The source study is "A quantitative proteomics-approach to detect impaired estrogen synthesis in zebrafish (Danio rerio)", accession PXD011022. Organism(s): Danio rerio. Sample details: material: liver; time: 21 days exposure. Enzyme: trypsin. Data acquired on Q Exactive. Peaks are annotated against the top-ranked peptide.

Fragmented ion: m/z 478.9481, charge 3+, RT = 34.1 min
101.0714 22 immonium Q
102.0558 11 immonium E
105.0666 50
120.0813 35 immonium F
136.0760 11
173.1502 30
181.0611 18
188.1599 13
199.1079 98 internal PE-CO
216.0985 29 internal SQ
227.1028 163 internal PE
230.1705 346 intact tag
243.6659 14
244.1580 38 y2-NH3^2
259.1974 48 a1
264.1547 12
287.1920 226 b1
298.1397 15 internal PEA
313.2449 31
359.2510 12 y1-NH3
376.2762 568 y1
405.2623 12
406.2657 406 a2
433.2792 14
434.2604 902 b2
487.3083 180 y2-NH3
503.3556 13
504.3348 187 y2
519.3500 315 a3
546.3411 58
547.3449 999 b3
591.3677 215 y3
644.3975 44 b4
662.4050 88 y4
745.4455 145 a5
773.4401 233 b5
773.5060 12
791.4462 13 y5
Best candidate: [+229.1629]-GFLPEASQK[+229.1629] 0.99
PTMs: a TMT 6/10/11-plex tag on the N-terminus and a TMT 6/10/11-plex tag on K9; Formula: C60[13C]8H109N13[15N]2O18; Precursor mass error: -4.1 ppm; Intensity explained: 95%; Backbone bonds with an ion: 8 of 8; Source protein: Betaine--homocysteine S-methyltransferase 1 (bhmt, Q32LQ4); Residues: 314-322; Taxon: Danio rerio; Measured neutral mass: 1433.822 Da